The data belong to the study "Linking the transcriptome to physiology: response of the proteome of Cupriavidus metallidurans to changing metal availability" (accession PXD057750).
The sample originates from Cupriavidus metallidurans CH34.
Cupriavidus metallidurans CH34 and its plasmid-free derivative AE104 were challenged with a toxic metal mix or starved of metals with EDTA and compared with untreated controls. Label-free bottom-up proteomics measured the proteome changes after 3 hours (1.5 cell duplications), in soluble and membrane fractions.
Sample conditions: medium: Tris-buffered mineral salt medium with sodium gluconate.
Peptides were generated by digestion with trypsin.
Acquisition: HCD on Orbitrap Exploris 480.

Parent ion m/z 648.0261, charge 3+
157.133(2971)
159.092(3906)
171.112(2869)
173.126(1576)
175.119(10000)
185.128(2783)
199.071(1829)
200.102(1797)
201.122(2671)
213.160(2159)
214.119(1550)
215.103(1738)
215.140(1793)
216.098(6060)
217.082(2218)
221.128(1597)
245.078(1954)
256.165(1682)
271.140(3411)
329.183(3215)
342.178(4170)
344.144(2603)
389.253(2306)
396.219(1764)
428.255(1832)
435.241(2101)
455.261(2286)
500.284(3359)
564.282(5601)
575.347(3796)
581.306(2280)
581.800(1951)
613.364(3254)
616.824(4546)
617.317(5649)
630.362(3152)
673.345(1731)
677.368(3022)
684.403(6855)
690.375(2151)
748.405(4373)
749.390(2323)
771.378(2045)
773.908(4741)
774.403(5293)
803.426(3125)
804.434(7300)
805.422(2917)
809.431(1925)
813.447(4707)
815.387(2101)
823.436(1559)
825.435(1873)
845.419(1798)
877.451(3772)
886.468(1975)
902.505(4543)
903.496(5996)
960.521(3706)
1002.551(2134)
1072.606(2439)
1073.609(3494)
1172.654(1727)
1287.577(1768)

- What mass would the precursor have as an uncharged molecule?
  1941.056 Da; that is (m/z − 1.00728) times 3.

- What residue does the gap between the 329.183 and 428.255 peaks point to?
  They sit 99.072 apart, and that matches valine (V) (residue mass 99.068).

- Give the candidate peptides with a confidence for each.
  - SQLVDEVVAVVNNSVITR	99%

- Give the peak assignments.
  175.119,y1
389.253,y3
575.347,y5
803.426,y7
902.505,y8
1072.606,y10
216.098,b2
329.183,b3
428.255,b4
771.378,b7
749.390,y14-NH3++
199.071,b2-NH3
344.144,int VDE

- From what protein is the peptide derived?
  Chaperone SurA (surA, Q1LRA3), residues 78 to 95.

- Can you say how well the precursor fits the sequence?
  The calculated m/z comes out at 648.0250, for an error of +1.7 ppm.

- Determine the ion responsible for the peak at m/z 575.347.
  m/z: 575.347 | Ion: y5 | Description: the last 5 residues (SVITR), charge 1+

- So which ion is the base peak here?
  For m/z 175.119, the assignment is y1: the last residue (R), charge 1+.